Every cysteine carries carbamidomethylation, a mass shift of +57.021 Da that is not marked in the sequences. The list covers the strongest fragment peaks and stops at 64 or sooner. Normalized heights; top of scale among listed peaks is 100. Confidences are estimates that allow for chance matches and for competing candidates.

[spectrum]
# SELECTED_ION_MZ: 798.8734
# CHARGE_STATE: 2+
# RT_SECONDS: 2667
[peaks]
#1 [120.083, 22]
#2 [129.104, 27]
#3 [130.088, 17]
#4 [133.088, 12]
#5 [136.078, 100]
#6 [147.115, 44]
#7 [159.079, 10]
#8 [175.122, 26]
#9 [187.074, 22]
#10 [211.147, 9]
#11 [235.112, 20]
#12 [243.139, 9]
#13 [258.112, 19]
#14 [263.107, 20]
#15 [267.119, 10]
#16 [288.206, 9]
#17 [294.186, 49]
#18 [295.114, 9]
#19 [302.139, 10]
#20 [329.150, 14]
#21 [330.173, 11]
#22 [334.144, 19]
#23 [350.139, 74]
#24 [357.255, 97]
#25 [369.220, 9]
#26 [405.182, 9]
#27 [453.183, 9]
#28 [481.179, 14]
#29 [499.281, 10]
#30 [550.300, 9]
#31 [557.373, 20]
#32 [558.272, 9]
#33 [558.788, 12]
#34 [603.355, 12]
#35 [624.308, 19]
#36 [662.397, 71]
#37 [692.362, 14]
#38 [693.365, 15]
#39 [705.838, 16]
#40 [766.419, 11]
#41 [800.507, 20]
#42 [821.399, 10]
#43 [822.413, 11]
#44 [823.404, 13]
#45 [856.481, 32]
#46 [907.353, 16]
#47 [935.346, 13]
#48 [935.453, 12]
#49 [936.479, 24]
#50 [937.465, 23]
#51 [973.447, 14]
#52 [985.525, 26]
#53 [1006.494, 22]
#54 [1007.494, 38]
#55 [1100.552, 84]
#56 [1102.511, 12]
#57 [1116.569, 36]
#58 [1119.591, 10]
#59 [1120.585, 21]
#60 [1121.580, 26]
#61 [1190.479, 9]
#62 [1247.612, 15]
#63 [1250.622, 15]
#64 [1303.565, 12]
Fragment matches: 147.115 is y1 +K, 294.186 is y2 +F, 662.397 is y6, 856.481 is y8 +GH, 985.525 is y9 +E, 1116.569 is y10 +M, 558.788 is y10++, 1247.612 is y11 +M, 624.308 is y11++, 705.838 is y12++ +Y, 187.074 is b2 +GE, 350.139 is b3 +Y, 481.179 is b4 +M, 935.346 is b8, 1190.479 is b11 +PSA, 1303.565 is b12 +I, 129.104 is y1-H2O, 130.088 is y1-NH3, 159.079 is a2, 907.353 is a8, 267.119 is YM-CO internal, 295.114 is YM internal, 369.220 is PSAI internal, 120.083 is F immonium, 136.078 is Y immonium
Likeliest peptide: GEYMMEGHPSAIFK
Probability correct: 99%
Mods: none | Chemical formula: C71H105N17O21S2 | Calculated monoisotopic mass: 1595.7112 Da | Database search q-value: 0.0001 | Taxon: Brochothrix thermosphacta | Neutral mass: 1595.732 Da | Stretches of unproven order: G1-E2, G7-H8, P9-A11

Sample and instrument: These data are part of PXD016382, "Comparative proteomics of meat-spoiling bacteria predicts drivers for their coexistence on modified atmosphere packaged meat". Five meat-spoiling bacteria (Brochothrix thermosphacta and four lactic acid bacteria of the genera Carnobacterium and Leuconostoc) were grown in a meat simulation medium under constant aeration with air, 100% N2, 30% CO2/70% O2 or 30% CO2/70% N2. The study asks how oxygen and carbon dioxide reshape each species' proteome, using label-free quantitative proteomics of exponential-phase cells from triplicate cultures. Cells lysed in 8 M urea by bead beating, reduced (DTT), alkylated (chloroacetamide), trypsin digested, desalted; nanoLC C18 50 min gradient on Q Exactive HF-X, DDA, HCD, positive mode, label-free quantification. Recorded for this sample: material: bacterial cells; medium: meat simulation medium; time: exponential growth phase. Protein cleavage by trypsin. The instrument was Q Exactive HF-X, and the fragmentation method was HCD.